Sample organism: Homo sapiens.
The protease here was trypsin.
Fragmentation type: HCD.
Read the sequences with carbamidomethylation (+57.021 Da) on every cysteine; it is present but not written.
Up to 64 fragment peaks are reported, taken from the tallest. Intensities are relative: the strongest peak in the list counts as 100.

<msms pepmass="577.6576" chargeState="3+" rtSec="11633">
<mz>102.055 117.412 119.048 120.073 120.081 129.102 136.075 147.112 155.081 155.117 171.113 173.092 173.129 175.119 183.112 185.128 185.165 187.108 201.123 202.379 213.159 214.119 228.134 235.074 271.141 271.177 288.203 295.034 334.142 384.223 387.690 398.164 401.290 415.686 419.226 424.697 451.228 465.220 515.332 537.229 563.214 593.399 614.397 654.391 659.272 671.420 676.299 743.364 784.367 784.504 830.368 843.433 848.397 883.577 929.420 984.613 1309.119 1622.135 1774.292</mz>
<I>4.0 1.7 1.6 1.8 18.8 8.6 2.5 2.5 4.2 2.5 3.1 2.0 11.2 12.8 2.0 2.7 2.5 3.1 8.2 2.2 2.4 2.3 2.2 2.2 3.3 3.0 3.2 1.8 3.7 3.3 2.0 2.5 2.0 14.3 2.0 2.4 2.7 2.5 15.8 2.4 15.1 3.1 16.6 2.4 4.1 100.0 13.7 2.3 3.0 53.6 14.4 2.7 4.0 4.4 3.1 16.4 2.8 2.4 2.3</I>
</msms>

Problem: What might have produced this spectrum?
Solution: M[Oxidation]SVDNLATVIGVNLIR (confident, 99%)

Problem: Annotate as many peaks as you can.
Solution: 671.42 -> y6; 784.50 -> y7; 614.40 -> y5; 984.61 -> y9; 515.33 -> y4; 563.21 -> b5; 830.37 -> b8-H2O; 676.30 -> b6; 175.12 -> y1; 173.13 -> int(TV-CO); 201.12 -> int(TV); 883.58 -> y8; 155.08 -> int(AT-H2O); 659.27 -> b6-NH3; 848.40 -> b8; 334.14 -> b3; 384.22 -> int(IGVN); 271.14 -> int(GVN); 288.20 -> y2; 187.11 -> int(SV); 171.11 -> int(IG); 271.18 -> y2-NH3; 185.13 -> int(LA); 185.17 -> int(VI-CO); 654.39 -> y6-NH3; 213.16 -> int(VI); 214.12 -> int(VN); 235.07 -> b2; 228.13 -> int(NL); 173.09 -> int(AT); 183.11 -> int(TV-H2O); 401.29 -> y3

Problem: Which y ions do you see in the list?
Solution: y1, y2, y3, y4, y5, y6, y7, y8 and y9.

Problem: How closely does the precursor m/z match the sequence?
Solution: Against the calculated m/z of 577.6538, the error is +6.5 ppm.

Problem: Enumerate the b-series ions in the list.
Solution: b2, b3, b5, b6 and b8.